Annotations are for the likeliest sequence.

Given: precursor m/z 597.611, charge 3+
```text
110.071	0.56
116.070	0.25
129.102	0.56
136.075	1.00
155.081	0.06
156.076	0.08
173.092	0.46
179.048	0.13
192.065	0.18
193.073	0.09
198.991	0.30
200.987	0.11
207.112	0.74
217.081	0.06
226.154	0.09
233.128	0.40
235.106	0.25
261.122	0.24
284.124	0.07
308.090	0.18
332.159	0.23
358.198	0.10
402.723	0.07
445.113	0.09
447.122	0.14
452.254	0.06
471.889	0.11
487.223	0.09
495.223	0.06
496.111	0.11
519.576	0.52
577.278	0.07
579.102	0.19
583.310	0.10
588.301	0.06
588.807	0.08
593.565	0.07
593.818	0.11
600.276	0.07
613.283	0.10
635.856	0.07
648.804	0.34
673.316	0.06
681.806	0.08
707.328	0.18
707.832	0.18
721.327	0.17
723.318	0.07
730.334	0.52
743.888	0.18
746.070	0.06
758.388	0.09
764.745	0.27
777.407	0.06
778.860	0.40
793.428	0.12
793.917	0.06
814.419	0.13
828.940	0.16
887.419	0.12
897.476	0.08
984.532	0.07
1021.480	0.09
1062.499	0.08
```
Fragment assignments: 116.070 y1 | 1062.499 y10 | 613.283 y11++ | 648.804 y12++ | 730.334 y13++ | 487.223 y13+++ | 778.860 y14++ | 519.576 y14+++ | 235.106 b2 | 332.159 b3 | 495.223 b4 | 721.327 y13-H2O++ | 207.112 a2 | 155.081 int GP | 226.154 int PK | 233.128 int PY-CO | 261.122 int PY | 110.071 imm H | 136.075 imm Y
Best candidate: YAPYAYGGPKYYGSHP, 90%
Mods: none | Molecular formula: C87H111N19O23 | Explained intensity: 51% | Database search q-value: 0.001 | Organism: Diaphorina citri | Observed mass: 1789.811 Da | Order not fixed by the main ion series: Y1-A2, G7-H15

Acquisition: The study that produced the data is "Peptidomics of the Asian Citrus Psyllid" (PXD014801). Organism(s): Diaphorina citri. The analysis was done without digesting the sample with a protease. Source instrument: Orbitrap Fusion Lumos.